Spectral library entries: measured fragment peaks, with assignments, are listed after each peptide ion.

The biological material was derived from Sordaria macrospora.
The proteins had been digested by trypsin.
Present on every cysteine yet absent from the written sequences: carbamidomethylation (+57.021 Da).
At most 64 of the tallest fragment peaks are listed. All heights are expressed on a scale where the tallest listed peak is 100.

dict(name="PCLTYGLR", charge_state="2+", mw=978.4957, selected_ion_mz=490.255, peak_list={882.4506: (94, "y7"), 865.4227: (3, "y7-NH3"), 864.4485: 2, 761.4235: 2, 722.4198: (100, "y6"), 704.3999: 2, 609.3345: (54, "y5"), 591.3249: (2, "y5-H2O"), 508.2861: (19, "y4"), 375.1707: (2, "internal-CLT"), 371.1751: (10, "b3"), 357.1586: (1, "internal-CLT-H2O"), 345.4771: 1, 345.2235: (10, "y3"), 328.1965: (2, "y3-NH3"), 301.7922: 6, 280.1644: 6, 274.1227: (4, "internal-CL"), 258.0912: (69, "b2"), 246.1268: (10, "internal-CL-CO"), 241.0621: 1, 230.0954: (49, "a2"), 215.1379: (1, "internal-LT"), 202.2580: 1, 189.0320: 2, 185.1647: 1, 185.0742: 2, 175.1189: (17, "y1"), 171.0597: 1, 167.0820: 6, 165.4376: 1, 161.0362: 1, 158.0927: (3, "y1-NH3"), 138.0551: 1, 136.0759: (7, "immonium Y"), 133.0427: (7, "immonium C(cam)"), 129.1021: 2, 126.4447: 1, 116.0163: 1, 115.0867: 32, 110.0711: 1, 106.9050: 1, 86.0967: (15, "immonium L/I"), 84.0811: 1, 72.0812: 1, 70.0617: 37})
Assignment confidence: very high, 99%

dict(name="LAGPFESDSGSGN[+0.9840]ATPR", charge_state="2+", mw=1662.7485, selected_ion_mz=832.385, peak_list={1564.7461: 4, 1563.7915: 6, 1479.6425: (11, "y15"), 1422.5928: 6, 1325.5585: (23, "y13"), 1178.4939: (60, "y12"), 1160.4856: (15, "y12-H2O"), 1050.4309: 6, 1049.4503: (100, "y11"), 1031.4465: (7, "y11-H2O"), 973.5200: 3, 962.4188: (40, "y10"), 931.4938: 10, 872.4666: 4, 847.3911: (44, "y9"), 823.3984: 8, 775.8368: (3, "y16^2+"), 768.5133: 4, 760.3612: (32, "y8"), 740.3212: (17, "y15^2+"), 731.3149: (6, "y15-H2O^2+"), 711.8115: (31, "y14^2+"), 703.3376: (10, "y7"), 702.8037: (6, "y14-H2O^2+"), 633.2501: 4, 616.3085: (12, "y6"), 615.3146: (3, "b6"), 587.3187: (3, "a6"), 576.2338: (5, "internal-PFESD"), 570.2925: 3, 559.2848: (8, "y5"), 545.2777: 3, 541.2749: (3, "y5-H2O"), 538.3469: 3, 518.2267: 3, 502.2307: 4, 486.2720: (3, "b5"), 484.2191: 3, 458.2755: (5, "a5"), 444.2569: (50, "y4"), 431.1944: (10, "internal-GPFE"), 426.2487: (5, "y4-H2O"), 403.1986: 6, 374.1718: (10, "internal-PFE"), 373.2259: 10, 368.1600: 3, 345.1914: 7, 302.1501: (14, "internal-GPF"), 277.1185: (3, "internal-FE"), 274.1543: 7, 272.1719: (22, "y2"), 262.1548: 3, 255.1455: (4, "y2-NH3"), 245.1289: (10, "internal-PF"), 242.1496: (4, "b3"), 226.1193: (3, "internal-AGP"), 217.1338: (16, "internal-PF-CO"), 185.1285: (7, "b2"), 175.1191: (6, "y1"), 157.1340: (6, "a2"), 155.0817: (17, "internal-GP"), 136.0761: 5, 127.0869: (8, "internal-GP-CO"), 120.0808: (7, "immonium F")})
Assignment confidence: very high, 99%

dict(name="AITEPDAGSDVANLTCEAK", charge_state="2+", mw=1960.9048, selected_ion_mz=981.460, peak_list={1777.7585: 6, 1676.7280: (3, "y16"), 1658.6924: 3, 1548.6636: 11, 1547.6975: (100, "y15"), 1530.6431: 4, 1529.6804: (6, "y15-H2O"), 1450.6512: (12, "y14"), 1401.5878: 2, 1336.5964: 2, 1335.6191: (21, "y13"), 1330.5469: 3, 1264.5808: (37, "y12"), 1246.5610: (3, "y12-H2O"), 1207.5647: (15, "y11"), 1189.5435: (2, "y11-H2O"), 1120.5275: (14, "y10"), 1041.4717: 2, 1005.5027: (17, "y9"), 940.4424: 4, 907.4227: 2, 906.4346: (30, "y8"), 835.3968: (18, "y7"), 827.3466: 3, 774.3535: (41, "y15^2+"), 765.8337: (1, "y15-NH3^2+"), 765.3461: (5, "y15-H2O^2+"), 721.3530: (9, "y6"), 713.3157: 3, 698.3285: (2, "b7"), 654.2329: 1, 642.2723: 5, 624.2608: 2, 608.2684: (18, "y5"), 567.2404: 2, 543.2034: (8, "internal-PDAGSD"), 525.1976: 3, 507.2254: (9, "y4"), 481.2997: 2, 452.1777: 3, 428.1783: (2, "internal-PDAGS"), 415.2202: (5, "b4"), 397.2077: (13, "b4-H2O"), 395.1544: 2, 387.2224: (3, "a4"), 369.2141: 3, 354.1660: 5, 347.1915: (2, "y3"), 341.1456: (3, "internal-PDAG"), 329.1819: (2, "y3-H2O"), 324.1195: 3, 302.1340: (2, "internal-SDV"), 286.1755: (16, "b3"), 284.1235: (9, "internal-PDA"), 268.1652: (19, "b3-H2O"), 242.1504: 2, 231.0974: (13, "internal-TE"), 218.1495: (4, "y2"), 213.0869: (14, "internal-PD"), 203.1024: (4, "internal-TE-CO"), 185.1284: (20, "b2"), 185.0920: (3, "internal-PD-CO"), 157.1333: (19, "a2"), 147.1129: (2, "y1")})
Assignment confidence: very high, 99%